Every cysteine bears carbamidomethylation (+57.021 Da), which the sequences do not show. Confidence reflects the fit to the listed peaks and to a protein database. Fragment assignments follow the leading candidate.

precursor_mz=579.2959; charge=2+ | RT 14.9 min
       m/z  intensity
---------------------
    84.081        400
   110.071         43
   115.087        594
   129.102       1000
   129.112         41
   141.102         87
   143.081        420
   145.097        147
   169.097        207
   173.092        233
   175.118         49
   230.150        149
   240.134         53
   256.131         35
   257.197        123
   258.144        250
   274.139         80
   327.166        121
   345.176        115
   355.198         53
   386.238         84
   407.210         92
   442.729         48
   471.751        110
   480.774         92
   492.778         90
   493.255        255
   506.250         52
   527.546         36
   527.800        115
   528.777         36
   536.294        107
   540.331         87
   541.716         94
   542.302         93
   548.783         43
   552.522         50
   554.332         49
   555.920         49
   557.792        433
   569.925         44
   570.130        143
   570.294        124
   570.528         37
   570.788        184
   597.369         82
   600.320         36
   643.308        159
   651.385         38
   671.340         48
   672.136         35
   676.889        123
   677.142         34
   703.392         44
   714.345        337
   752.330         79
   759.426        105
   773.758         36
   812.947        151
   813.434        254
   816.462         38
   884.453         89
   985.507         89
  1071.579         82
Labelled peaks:
ion	m/z
y1 +R	175.118
y3 +CK(carb)	506.250
y4 +H	643.308
y5 +A	714.345
y6^2 +V	407.210
y7 +A	884.453
y7^2	442.729
y8 +T	985.507
y8^2	493.255
y9^2 +A	528.777
b2 +TA	173.092
b3 +T	274.139
b4 +A	345.176
b3-H2O	256.131
b4-H2O	327.166
a2	145.097
precursor-H2O^2	570.294
precursor-NH3^2	570.788
imm. H	110.071
imm. R	129.112
Interpretation: TATAVAHCK(carb)R - 90%
Chemical formula: C46H80N18O15S
Monoisotopic mass: 1156.5771 Da
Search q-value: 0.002
Protein: Small ribosomal subunit protein uS9 (RPS16, P62249)
Residues: 18-27

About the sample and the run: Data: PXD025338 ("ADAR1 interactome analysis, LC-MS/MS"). Source organism: Homo sapiens. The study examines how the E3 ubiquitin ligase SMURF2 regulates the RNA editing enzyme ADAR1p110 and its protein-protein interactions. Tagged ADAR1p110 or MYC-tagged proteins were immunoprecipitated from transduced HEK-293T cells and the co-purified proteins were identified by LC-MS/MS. Sample details: strain: HEK-293T; material: cells. Digestion of the proteins employed trypsin. Instrument and fragmentation method: Q Exactive, HCD.